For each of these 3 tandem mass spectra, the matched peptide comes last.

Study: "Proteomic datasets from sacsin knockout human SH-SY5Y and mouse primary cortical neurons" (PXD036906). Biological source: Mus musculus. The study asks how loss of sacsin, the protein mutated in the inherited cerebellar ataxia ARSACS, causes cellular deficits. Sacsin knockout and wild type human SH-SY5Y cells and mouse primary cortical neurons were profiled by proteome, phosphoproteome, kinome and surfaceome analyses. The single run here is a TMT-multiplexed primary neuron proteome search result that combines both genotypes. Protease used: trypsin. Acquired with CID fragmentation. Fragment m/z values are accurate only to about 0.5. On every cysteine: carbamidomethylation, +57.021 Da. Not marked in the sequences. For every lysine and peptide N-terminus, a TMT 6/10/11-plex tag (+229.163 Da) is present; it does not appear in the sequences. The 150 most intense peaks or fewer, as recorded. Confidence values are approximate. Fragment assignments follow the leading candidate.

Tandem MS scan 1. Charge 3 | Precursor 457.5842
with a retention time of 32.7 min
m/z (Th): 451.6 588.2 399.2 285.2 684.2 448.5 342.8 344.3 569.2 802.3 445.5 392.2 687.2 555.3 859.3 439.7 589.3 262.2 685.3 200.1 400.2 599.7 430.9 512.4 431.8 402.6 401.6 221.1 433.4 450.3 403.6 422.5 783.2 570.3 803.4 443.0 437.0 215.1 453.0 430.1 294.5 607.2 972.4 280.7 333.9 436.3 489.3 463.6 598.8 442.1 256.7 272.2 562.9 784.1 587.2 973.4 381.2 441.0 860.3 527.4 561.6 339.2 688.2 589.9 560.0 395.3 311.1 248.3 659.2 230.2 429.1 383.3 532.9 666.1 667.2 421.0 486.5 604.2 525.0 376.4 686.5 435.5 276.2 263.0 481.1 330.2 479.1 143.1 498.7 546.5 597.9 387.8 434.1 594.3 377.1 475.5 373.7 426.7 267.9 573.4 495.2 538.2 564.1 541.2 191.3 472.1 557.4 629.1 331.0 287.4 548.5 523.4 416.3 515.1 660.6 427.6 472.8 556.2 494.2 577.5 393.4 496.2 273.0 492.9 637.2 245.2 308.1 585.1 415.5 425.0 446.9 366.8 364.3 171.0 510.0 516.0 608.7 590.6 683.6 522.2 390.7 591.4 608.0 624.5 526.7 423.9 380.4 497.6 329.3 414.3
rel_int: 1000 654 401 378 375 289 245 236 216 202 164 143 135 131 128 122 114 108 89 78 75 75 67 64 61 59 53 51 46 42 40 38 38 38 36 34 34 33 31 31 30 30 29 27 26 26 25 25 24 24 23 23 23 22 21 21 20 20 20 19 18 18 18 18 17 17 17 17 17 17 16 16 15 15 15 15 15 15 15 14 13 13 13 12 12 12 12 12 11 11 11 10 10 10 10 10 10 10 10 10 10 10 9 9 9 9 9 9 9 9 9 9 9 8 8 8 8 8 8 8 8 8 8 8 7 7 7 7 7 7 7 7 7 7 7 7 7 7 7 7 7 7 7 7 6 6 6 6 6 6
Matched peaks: 262.2 y2, 399.2 y3, 569.2 y5, 285.2 y5++, 684.2 y6, 342.8 y6++, 783.2 y7, 392.2 y7++, 588.2 b4, 687.2 b5, 344.3 b5++, 802.3 b6, 401.6 b6++, 859.3 b7, 430.1 b7++, 972.4 b8, 555.3 b9++, 598.8 b10++, 381.2 y3-H2O, 451.6 precursor-H2O+++, 400.2 y3 isotope, 589.3 b4 isotope, 685.3 y6 isotope, 688.2 b5 isotope, 784.1 y7 isotope, 803.4 b6 isotope, 860.3 b7 isotope, 973.4 b8 isotope
Peptide call: GGPFVDGIHSR (almost certain)
Error: +0.2 ppm

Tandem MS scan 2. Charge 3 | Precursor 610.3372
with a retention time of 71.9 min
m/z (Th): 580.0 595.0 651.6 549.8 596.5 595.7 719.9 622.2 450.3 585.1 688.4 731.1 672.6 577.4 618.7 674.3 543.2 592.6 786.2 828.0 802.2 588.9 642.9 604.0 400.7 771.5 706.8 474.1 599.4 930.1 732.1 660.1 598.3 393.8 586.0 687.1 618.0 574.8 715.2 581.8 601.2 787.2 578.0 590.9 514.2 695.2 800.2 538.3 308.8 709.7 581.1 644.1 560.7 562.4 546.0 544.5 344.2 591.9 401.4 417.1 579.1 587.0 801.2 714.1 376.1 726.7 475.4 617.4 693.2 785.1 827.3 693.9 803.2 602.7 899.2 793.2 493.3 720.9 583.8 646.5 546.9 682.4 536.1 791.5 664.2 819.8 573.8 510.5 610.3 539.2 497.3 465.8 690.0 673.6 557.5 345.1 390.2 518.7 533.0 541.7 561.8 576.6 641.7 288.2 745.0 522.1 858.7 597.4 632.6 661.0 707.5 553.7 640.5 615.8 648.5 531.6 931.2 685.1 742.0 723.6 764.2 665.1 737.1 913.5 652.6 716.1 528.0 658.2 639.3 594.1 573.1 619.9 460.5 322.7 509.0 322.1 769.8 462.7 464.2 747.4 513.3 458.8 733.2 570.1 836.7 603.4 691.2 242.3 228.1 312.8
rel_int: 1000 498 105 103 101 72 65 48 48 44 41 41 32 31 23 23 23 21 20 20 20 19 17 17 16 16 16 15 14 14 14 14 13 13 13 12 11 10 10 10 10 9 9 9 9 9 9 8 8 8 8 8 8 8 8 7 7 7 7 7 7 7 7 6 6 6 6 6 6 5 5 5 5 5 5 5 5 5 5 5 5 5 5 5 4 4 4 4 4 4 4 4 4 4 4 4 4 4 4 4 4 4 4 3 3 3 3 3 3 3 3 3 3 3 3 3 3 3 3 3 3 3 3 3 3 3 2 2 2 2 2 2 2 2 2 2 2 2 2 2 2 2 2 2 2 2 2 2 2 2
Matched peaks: 731.1 y6, 802.2 y7, 786.2 b6, 450.3 b7++, 549.8 b9++, 585.1 b10++, 828.0 b14++, 732.1 y6 isotope, 787.2 b6 isotope, 803.2 y7 isotope
Peptide call: AETLAALQAANEELR (highly likely)
Error: +0.2 ppm

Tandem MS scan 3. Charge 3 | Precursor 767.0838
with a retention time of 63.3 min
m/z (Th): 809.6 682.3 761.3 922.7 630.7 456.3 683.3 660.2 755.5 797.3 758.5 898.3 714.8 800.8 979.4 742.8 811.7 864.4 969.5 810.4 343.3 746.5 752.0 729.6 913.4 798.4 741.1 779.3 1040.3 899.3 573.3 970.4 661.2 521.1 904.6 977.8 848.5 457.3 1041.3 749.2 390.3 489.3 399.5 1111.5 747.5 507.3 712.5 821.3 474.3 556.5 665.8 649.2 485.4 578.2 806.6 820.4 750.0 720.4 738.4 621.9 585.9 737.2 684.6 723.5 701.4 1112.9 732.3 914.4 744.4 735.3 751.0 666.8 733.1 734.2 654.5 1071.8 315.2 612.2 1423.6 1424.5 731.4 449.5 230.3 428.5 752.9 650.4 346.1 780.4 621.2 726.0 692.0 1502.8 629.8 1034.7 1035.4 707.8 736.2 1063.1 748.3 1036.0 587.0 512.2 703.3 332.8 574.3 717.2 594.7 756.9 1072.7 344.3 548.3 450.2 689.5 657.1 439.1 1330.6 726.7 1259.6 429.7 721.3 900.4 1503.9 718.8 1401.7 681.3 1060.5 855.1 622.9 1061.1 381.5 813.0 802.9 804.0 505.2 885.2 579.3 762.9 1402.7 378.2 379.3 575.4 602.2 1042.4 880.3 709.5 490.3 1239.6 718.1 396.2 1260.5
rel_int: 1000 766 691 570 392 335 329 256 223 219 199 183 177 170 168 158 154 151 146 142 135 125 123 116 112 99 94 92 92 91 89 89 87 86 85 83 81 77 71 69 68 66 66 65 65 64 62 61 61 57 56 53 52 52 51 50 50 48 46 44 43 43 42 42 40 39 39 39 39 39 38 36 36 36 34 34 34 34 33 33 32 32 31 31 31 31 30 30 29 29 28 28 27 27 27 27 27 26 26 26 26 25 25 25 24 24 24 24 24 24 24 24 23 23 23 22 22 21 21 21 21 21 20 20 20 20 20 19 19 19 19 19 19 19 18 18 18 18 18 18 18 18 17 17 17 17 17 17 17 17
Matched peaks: 346.1 y3, 474.3 y4, 573.3 y5, 660.2 y6, 797.3 y7, 898.3 y8, 969.5 y9, 1040.3 y10, 521.1 y10++, 1111.5 y11, 1239.6 y12, 1423.6 y14, 809.6 y16++, 922.7 y18++, 979.4 y19++, 343.3 b1, 456.3 b2, 682.3 b4, 1259.6 b10, 630.7 b10++, 1330.6 b11, 1401.7 b12, 1502.8 b13, 864.4 b15++, 977.8 b17++, 742.8 b13-H2O++, 904.6 b16-H2O++, 315.2 a1, 848.5 a6, 752.0 b13++ or y15-H2O++, 779.3 b5 or y7-H2O, 800.8 y16-NH3++ or y16-H2O++, 913.4 b16++ or y18-H2O++, 457.3 b2 isotope, 574.3 y5 isotope, 661.2 y6 isotope, 683.3 b4 isotope, 798.4 y7 isotope, 899.3 y8 isotope, 970.4 y9 isotope, 1041.3 y10 isotope, 1260.5 b10 isotope, 1402.7 b12 isotope, 1424.5 y14 isotope, 1503.9 b13 isotope
Peptide call: LLPEPPPSQAAATHSVQNGR (almost certain)
Error: +0.5 ppm